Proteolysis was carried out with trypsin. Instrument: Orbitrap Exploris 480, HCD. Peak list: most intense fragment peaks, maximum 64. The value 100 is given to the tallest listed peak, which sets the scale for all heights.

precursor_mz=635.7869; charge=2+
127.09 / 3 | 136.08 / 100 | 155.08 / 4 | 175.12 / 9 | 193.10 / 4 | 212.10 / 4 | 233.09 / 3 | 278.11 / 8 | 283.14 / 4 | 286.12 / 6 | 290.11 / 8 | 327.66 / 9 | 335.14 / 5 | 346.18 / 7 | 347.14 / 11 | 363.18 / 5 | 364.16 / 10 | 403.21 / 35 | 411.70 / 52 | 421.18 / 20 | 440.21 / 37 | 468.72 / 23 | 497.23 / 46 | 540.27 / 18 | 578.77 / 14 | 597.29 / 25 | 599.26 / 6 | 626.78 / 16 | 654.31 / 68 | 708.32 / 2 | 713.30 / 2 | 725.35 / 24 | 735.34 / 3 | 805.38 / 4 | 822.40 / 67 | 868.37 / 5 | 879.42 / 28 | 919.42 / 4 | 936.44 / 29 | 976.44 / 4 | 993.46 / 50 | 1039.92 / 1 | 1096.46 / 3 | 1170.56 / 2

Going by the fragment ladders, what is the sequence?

Precursor neutral mass is 1269.559 Da (m/z 635.7869, charge state 2+).

y ions in order from the C-terminus, measured from water plus a proton (19.018):
y1 175.12: +156.10 = R
y3 346.18: +171.06 = maybe G + N; order not shown
y4 403.21: +57.03 = G
y5 540.27: +137.06 = H
y6 597.29: +57.02 = G
y7 654.31: +57.02 = G
y8 725.35: +71.04 = A
y9 822.40: +97.05 = P
y10 879.42: +57.02 = G
y11 936.44: +57.02 = G
y12 993.46: +57.02 = G
Going from the last y ion to the whole peptide (MH+): 277.11 = maybe N + Y; order not shown

b ions, from the N-terminus, starting at a proton (1.007):
b? 278.11: +277.10 = maybe N + Y; order not shown
b? 335.14: +57.03 = G
b? 868.37: +533.23 = unidentified residues
b? 1096.46: +228.09 = maybe M + P, or N + N; order not shown
MH+ less water exceeds the last b ion by 156.10, corresponding to R

Partial sequence: (277.10 Da)GGGPAGGHG(171.06 Da)R.

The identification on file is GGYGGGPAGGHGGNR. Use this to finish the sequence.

The gap of 277.10 is GGY, calculated 277.106.
The gap of 171.06 is GN, calculated 171.064.
Whole peptide: calculated 1269.560 Da, measured 1269.559.

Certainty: confident
Marked peaks:
mz,ion
127.09,internal GP-CO
136.08,imm. Y
155.08,internal GP
175.12,y1
212.10,internal GGP
278.11,b3
283.14,internal GGPA
327.66,y7++
335.14,b4
346.18,y3
363.18,y8++
403.21,y4
411.70,y9++
440.21,y10++
468.72,y11++
497.23,y12++
540.27,y5
578.77,y13++
597.29,y6
599.26,b8-H2O
626.78,prec-H2O++
654.31,y7
708.32,y8-NH3
713.30,b10-H2O
725.35,y8
805.38,y9-NH3
822.40,y9
868.37,b11
879.42,y10
919.42,y11-NH3
936.44,y11
976.44,y12-NH3
993.46,y12
1096.46,b14